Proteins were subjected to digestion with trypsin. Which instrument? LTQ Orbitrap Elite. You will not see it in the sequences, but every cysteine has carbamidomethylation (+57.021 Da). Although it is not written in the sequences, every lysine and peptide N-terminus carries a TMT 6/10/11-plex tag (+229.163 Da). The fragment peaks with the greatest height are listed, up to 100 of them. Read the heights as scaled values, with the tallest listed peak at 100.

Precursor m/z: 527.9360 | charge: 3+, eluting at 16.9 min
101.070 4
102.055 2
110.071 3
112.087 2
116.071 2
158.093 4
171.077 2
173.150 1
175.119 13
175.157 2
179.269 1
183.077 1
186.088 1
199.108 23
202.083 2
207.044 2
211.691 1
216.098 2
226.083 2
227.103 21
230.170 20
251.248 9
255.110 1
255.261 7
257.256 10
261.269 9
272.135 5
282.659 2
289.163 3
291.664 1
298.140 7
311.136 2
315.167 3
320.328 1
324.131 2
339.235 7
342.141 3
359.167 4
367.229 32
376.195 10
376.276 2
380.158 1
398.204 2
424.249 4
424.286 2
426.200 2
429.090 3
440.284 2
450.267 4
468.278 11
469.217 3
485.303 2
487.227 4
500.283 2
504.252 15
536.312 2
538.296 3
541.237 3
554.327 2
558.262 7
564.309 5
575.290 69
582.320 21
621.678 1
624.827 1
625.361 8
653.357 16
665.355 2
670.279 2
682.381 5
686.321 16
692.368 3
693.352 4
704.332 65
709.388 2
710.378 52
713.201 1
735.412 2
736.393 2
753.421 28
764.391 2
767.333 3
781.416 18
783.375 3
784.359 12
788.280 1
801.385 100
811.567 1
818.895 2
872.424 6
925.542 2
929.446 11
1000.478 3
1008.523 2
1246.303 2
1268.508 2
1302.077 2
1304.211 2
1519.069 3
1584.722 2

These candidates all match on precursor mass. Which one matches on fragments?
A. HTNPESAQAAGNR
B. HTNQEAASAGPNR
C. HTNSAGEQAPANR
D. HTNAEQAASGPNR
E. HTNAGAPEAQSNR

E: HTNAGAPEAQSNR. Looking at matched b and y ions, we get 8 for A, 10 for B, 8 for C, 10 for D and 17 for E.

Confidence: near certain, 99%
Labelled peaks:
mz,ion
101.070,Imm-Q
102.055,Imm-E
110.071,Imm-H
112.087,Imm-R-NH3
158.093,y1-NH3
175.119,y1
186.088,NA internal
199.108,PE-CO internal
202.083,SN internal
216.098,TN internal
227.103,PE internal
230.170,cleaved tag
272.135,y2-NH3
282.659,b3-H2O^2+
289.163,y2
291.664,b3^2+
298.140,APE internal
339.235,a1
359.167,y3-NH3
367.229,b1
376.195,y3
426.200,PEAQ internal
440.284,a2
450.267,b2-H2O
468.278,b2
487.227,y4-NH3
504.252,y4
554.327,a3
558.262,y5-NH3
564.309,b3-H2O
575.290,y5
582.320,b3
625.361,a4
653.357,b4
682.381,a5
686.321,y6-H2O
692.368,b5-H2O
693.352,b5-NH3
704.332,y6
710.378,b5
753.421,a6
764.391,b6-NH3
781.416,b6
783.375,y7-H2O
784.359,y7-NH3
801.385,y7
872.424,y8
929.446,y9
1000.478,y10